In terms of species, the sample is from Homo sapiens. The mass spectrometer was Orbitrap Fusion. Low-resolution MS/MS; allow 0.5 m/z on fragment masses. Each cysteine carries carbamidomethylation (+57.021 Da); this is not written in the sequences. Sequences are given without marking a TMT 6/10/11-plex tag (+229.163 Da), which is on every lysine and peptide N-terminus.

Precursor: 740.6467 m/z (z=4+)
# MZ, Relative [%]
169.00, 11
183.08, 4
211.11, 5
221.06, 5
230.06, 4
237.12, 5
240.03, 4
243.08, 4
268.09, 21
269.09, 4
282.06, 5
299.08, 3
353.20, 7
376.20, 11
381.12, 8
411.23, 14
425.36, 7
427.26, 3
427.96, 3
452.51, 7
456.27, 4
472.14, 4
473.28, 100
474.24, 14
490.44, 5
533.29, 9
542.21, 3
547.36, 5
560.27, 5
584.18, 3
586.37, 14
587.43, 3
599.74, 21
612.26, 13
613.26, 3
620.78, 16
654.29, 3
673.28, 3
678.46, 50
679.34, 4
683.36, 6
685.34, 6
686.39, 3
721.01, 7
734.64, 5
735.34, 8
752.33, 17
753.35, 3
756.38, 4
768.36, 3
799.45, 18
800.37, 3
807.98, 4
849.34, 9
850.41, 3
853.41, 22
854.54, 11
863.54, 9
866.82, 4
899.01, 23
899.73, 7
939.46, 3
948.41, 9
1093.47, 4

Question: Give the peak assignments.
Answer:
m/z 473.28: y2
m/z 678.46: b11-H3PO4(2+)
m/z 899.01: b15-H3PO4(2+)
m/z 853.41: y6
m/z 799.45: b13-H3PO4(2+)
m/z 752.33: b6-H3PO4
m/z 620.78: b10-H3PO4(2+)
m/z 474.24: y2 isotope
m/z 586.37: y3
m/z 612.26: b4
m/z 854.54: y6 isotope
m/z 376.20: y1
m/z 948.41: b16-H3PO4(2+) or b15(2+)
m/z 533.29: y8(2+)
m/z 863.54: b14-H3PO4(2+)
m/z 849.34: b7-H3PO4
m/z 735.34: b12-H3PO4(2+)
m/z 685.34: y4
m/z 683.36: b5
m/z 237.12: y2(2+)
m/z 456.27: y2-NH3
m/z 756.38: y5
m/z 427.26: y6(2+)
m/z 753.35: b6-H3PO4 isotope
m/z 613.26: b4 isotope
m/z 587.43: y3 isotope
m/z 686.39: y4 isotope

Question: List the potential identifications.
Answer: EGPVAS(+79.97)PPFM(+15.99)DLEQAVLPAVIPK
Confidence: secure, 99%

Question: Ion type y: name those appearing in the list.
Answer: y1, y2, y3, y4, y5, y6 and y8.

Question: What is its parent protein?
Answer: Serine/threonine-protein kinase WNK1 (WNK1, Q9H4A3), residues 1973 to 1995.